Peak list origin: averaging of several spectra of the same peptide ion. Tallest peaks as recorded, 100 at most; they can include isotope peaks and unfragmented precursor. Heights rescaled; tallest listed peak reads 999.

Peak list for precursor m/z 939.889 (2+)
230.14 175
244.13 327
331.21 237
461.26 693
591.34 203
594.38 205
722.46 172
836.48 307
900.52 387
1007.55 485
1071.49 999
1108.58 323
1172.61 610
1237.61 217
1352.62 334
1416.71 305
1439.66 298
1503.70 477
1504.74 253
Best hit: DLFSDETGNYM[Oxidation]EAENK
Confidence: probable, 90%
Formula: C78H115N19O33S | Calculated monoisotopic mass: 1877.7625 Da | Intensity explained: 53%
Peak identities:
- 461.26: y4
- 900.52: y7
- 1071.49: y9
- 1172.61: y10
- 1416.71: y12
- 1503.70: y13
- 1504.74: y13 iso1

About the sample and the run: The specimen is from Zea mays. Fragment ions were generated by HCD. The fragment scans are low resolution (about ±0.5 m/z).